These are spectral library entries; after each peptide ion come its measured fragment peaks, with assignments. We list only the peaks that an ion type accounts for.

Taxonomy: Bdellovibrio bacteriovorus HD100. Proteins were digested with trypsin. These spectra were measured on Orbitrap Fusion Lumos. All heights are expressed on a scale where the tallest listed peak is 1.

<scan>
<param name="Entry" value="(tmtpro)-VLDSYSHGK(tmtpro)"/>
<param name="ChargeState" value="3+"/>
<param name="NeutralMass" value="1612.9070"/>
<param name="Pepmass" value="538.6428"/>
<mz>110.071 305.214 323.203 404.282 451.319 508.340 632.395 645.398 719.427 732.433 882.492 969.524</mz>
<intensity>0.638 0.319 0.311 0.269 1.000 0.873 0.409 0.248 0.298 0.121 0.169 0.189</intensity>
<assignment>"imm. H" "cleaved tag" "y3 2+" "b1" "y1" "y2" "b3" "y3" "b4" "y4" "b5" "b6"</assignment>
</scan>
Conf.: 0.99

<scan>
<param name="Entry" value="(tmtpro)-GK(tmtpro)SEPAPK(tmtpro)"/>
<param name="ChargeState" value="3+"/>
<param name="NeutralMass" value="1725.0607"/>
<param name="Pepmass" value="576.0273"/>
<mz>274.691 305.214 362.237 441.289 451.320 505.810 548.372 554.335 589.854 619.411 716.462 827.499 932.539 982.624 993.586 1010.614 1150.713 1178.704</mz>
<intensity>0.061 0.149 0.040 0.054 0.101 0.343 1.000 0.086 0.317 0.061 0.416 0.042 0.052 0.047 0.042 0.127 0.070 0.101</intensity>
<assignment>"y2 2+" "cleaved tag" "b1" "b3 2+" "y1" "b4 2+" "y2" "b5 2+" "b6 2+" "y3" "y4" "y5-H2O" "y6" "a4" "b4-NH3" "b4" "a6" "b6"</assignment>
</scan>
Conf.: 0.99

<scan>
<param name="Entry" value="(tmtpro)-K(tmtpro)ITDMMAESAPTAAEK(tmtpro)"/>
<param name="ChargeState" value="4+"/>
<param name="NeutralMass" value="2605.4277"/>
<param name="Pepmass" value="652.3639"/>
<mz>201.087 252.134 270.144 281.679 305.214 326.203 341.181 369.262 425.803 451.319 451.765 460.771 476.328 533.840 562.351 580.361 599.360 664.880 700.399 722.435 764.920 799.431 808.436 823.482 834.949 843.954 902.529 920.535 1066.677 1328.753</mz>
<intensity>0.040 0.131 0.071 0.045 0.132 0.018 0.052 0.056 0.058 0.636 0.027 0.223 0.032 0.765 0.075 0.494 0.984 1.000 0.678 0.239 0.508 0.634 0.434 0.145 0.345 0.156 0.029 0.223 0.027 0.018</intensity>
<assignment>"int AE" "int APT-H2O" "int APT" "y2-H2O 2+" "cleaved tag" "y3 2+" "int APTA" "b1 2+" "b2 2+" "y1" "y6-H2O 2+" "y6 2+" "b3 2+" "b4 2+" "y2-H2O" "y2" "b5 2+" "b6 2+" "b7 2+" "y4" "b8 2+" "b9-H2O 2+" "b9 2+" "y5" "b10-H2O 2+" "b10 2+" "y6-H2O" "y6" "b4" "b6"</assignment>
</scan>
Conf.: 0.99